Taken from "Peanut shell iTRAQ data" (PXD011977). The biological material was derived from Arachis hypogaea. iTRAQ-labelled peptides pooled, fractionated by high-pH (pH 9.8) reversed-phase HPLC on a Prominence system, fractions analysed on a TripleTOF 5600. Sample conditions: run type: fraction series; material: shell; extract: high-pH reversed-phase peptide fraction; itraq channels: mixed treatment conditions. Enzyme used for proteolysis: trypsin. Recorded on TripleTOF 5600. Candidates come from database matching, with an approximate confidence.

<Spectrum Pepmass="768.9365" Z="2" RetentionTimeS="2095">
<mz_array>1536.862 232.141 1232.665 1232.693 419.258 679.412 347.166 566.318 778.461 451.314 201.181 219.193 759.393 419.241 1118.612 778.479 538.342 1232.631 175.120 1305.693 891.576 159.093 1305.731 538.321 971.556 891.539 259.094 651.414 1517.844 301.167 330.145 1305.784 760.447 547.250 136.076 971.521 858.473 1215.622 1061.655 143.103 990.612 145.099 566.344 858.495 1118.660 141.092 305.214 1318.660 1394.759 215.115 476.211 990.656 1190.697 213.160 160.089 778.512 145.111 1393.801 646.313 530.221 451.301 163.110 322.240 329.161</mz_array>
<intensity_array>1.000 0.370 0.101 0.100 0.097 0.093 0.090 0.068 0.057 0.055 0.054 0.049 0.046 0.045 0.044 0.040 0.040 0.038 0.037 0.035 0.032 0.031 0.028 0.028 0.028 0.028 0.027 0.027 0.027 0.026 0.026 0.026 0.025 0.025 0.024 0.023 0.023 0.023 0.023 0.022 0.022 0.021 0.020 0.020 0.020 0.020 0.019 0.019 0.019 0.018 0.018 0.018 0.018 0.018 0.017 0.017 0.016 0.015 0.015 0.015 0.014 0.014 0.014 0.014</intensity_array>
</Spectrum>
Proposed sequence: [iTRAQ8plex]-NFLVLVAEN[Deamidated]GR
Match probability: 99%
Competing matches: none
Calculated monoisotopic mass: 1535.8614 Da
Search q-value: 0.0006
Measured neutral mass: 1535.858 Da
Order taken from the database: none
Ions assigned: y(1) 175.12, y(2) 232.14, y(3) 347.17, y(4) 476.21, y(5) 547.25, y(6) 646.31, y(7) 759.39, y(8) 858.47, y(9) 971.56, y(10) 1118.61, b(1) 419.26, b(2) 566.32, b(3) 679.41, b(4) 778.48, b(5) 891.58, b(6) 990.61, b(7) 1061.66, b(8) 1190.70, b(9) 1305.73, y(2)-NH3 215.12, y(3)-NH3 330.15, y(5)-NH3 530.22, a(2) 538.32, a(3) 651.41, precursor 1536.86, cleaved tag 305.21